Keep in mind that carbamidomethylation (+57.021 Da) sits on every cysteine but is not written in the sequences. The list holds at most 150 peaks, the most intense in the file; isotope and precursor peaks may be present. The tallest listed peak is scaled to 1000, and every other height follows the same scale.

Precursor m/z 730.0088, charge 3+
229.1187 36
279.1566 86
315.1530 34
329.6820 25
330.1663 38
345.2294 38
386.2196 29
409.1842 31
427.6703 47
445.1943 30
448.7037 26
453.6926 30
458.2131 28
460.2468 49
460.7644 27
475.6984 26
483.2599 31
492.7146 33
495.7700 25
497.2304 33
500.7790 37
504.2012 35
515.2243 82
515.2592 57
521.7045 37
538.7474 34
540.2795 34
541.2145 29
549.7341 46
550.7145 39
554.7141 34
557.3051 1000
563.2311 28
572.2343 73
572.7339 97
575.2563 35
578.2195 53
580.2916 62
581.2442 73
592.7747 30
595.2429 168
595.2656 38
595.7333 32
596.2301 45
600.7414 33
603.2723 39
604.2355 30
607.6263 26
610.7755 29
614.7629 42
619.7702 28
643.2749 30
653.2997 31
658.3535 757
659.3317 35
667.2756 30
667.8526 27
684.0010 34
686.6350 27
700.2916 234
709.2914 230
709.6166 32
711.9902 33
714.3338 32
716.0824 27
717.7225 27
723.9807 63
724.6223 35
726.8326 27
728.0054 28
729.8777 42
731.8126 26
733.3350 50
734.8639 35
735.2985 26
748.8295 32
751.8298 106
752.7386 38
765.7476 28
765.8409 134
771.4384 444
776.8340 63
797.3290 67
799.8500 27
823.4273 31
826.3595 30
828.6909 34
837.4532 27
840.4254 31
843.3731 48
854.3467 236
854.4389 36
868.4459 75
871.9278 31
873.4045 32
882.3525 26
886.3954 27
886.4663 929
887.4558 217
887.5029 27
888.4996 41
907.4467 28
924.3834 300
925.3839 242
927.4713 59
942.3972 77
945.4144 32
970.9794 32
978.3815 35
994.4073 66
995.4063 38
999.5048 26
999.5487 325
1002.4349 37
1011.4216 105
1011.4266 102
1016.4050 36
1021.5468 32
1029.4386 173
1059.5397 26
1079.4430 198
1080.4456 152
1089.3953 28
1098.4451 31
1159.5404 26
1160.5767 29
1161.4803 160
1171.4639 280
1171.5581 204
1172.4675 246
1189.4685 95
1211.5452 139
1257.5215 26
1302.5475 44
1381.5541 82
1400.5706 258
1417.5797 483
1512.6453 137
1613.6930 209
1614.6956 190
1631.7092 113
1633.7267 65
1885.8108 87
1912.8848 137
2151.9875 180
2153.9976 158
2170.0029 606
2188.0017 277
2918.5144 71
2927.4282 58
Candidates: {"QFQGHTDGASCIDLTPDGLR": "almost certain"}
Formula: C91H142N28O33S
Calculated monoisotopic mass: 2187.0015 Da
Precursor mass error: +1.4 ppm
Share of listed intensity explained: 57%
Backbone bonds with an ion: 11 of 19
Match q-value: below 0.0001
Residues whose order the peaks leave open: Q1-F2, Q3-G8, G18-R20
Annotated peaks: 557.3051 (y5); 886.4663 (y8); 658.3535 (y6); 1417.5797 (b13); 771.4384 (y7); 999.5487 (y9); 1171.4639 (b11-H2O); 2188.0017 (p); 1400.5706 (b13-NH3); 1172.4675 (b11-H2O 13C); 854.3467 (b8-NH3); 700.2916 (b13-H2O^2); 709.2914 (b13^2); 1613.6930 (b15-H2O); 1614.6956 (b15-H2O 13C); 1029.4386 (b10); 595.2429 (b11^2); 1161.4803 (a11); 1512.6453 (b14-H2O); 1912.8848 (y18); 765.8409 (b14^2); 1631.7092 (b15); 1011.4266 (b10-H2O); 1189.4685 (b11); 279.1566 (y5^2); 515.2243 (b10^2); 942.3972 (b9); 868.4459 (y8-H2O); 581.2442 (b5-NH3); 797.3290 (b7-NH3); 580.2916 (y10^2); 460.2468 (y4); 427.6703 (b8-NH3^2); 1302.5475 (b12); 345.2294 (y3); 330.1663 (internal DLT); 229.1187 (internal ID); 659.3317 (y12^2); 540.2795 (y5-NH3); 643.2749 (b12-NH3^2); 386.2196 (y7^2); 329.6820 (y6^2)

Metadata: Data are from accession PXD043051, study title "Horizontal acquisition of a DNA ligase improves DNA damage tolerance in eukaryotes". Sample species: Adineta vaga. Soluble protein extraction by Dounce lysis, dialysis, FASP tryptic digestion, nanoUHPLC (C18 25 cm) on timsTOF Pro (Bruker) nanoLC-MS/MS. Experimental condition: material: whole animal soluble protein extract. Enzyme used for proteolysis: trypsin. The instrument was timsTOF Pro.